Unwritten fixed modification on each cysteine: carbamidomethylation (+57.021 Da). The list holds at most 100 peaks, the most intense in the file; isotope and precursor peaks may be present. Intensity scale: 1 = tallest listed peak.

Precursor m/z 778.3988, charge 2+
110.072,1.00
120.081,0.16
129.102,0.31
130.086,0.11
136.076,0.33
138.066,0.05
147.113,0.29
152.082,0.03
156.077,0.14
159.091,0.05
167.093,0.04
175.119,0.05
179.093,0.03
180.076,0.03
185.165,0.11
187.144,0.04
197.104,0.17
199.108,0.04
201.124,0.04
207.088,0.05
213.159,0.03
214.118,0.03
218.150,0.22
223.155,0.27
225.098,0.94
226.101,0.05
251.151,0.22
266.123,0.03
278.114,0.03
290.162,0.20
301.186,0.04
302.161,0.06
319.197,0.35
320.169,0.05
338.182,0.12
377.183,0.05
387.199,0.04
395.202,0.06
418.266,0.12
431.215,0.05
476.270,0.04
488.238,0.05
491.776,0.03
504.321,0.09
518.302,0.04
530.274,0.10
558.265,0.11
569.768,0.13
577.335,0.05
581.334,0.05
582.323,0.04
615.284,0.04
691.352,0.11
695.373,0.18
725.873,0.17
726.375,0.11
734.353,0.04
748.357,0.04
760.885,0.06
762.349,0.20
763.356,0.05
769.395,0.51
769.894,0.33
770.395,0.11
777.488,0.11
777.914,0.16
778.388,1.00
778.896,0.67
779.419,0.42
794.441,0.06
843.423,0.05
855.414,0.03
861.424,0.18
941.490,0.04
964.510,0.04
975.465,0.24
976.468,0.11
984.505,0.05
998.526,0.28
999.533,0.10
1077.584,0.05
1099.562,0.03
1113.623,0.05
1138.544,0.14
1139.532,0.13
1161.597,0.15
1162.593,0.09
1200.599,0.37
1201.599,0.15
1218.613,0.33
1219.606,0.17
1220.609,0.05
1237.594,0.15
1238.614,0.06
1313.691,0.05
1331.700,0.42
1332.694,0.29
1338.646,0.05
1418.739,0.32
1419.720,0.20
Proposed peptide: HSLGYGFVNYVTAK (0.99)
Mods: none | Calculated monoisotopic mass: 1554.7831 Da | Error: -0.0 ppm | Explained intensity: 66% | Backbone bonds with an ion: 13 of 13 | Taxon: Homo sapiens | Neutral mass: 1554.783 Da
Assigned peaks: 147.113 = y1, 218.150 = y2, 319.197 = y3, 418.266 = y4, 581.334 = y5, 695.373 = y6, 794.441 = y7, 998.526 = y9, 1161.597 = y10, 1218.613 = y11, 1331.700 = y12, 1418.739 = y13, 225.098 = b2, 338.182 = b3, 395.202 = b4, 558.265 = b5, 615.284 = b6, 762.349 = b7, 861.424 = b8, 431.215 = b8^2, 975.465 = b9, 488.238 = b9^2, 1138.544 = b10, 569.768 = b10^2, 1237.594 = b11, 1338.646 = b12, 129.102 = y1-H2O, 130.086 = y1-NH3, 201.124 = y2-NH3, 301.186 = y3-H2O, 1200.599 = y11-H2O, 1313.691 = y12-H2O, 207.088 = b2-H2O, 320.169 = b3-H2O, 843.423 = b8-H2O, 197.104 = a2, 530.274 = a5, 769.395 = precursor-H2O^2, 214.118 = int. VN, 278.114 = int. NY, 377.183 = int. VNY, 110.072 = Imm-H, 120.081 = Imm-F, 136.076 = Imm-Y, 226.101 = b2+i, 763.356 = b7+i, 769.894 = precursor-H2O^2+i, 770.395 = precursor-H2O^2+2i, 976.468 = b9+i, 999.533 = y9+i, 1162.593 = y10+i, 1201.599 = y11-H2O+i, 1219.606 = y11+i, 1220.609 = y11+2i, 1332.694 = y12+i

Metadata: The biological source of the sample is Homo sapiens. Experimental condition: run type: fraction series; strain: Hep3B; material: cells; health: hepatocellular carcinoma; method: Q Exactive, data-dependent LC-MS/MS; fraction: fraction 15. Fragmentation: HCD.